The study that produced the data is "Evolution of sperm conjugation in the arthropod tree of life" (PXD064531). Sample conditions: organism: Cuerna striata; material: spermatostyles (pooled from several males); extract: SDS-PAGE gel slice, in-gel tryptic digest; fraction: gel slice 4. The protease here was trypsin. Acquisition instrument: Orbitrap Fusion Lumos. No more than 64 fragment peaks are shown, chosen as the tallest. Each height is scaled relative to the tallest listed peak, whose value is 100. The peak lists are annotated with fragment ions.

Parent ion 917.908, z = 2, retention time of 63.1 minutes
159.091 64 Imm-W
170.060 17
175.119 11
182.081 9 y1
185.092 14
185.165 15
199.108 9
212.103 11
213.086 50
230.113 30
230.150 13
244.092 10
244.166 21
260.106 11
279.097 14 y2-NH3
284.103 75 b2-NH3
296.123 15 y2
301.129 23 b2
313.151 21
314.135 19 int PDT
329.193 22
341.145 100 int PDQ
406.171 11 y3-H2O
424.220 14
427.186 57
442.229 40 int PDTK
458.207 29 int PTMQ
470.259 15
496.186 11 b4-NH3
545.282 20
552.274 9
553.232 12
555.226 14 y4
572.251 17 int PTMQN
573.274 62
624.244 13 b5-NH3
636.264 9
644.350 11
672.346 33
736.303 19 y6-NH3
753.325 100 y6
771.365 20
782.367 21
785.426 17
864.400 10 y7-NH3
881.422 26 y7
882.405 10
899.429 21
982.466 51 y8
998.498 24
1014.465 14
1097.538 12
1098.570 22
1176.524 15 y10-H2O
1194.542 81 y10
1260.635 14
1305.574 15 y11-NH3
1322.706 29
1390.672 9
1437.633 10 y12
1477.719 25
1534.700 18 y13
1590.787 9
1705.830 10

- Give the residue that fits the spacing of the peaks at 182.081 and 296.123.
  Gap 114.042: asparagine (N), residue mass 114.043.

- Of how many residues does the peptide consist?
  Residues: 15.

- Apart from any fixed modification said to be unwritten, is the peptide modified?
  No.

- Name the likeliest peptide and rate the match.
  WNPDQPDTKPTMQNY - 99%

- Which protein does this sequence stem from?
  Succinate dehydrogenase [ubiquinone] iron-sulfur subunit, mitochondrial (g.18383, A0A1B6GN00, Cuerna arida), residues 11 to 25.

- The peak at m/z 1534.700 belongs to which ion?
  m/z 1534.700 is labelled y13, which refers to the last 13 residues (PDQPDTKPTMQNY), charge 1+.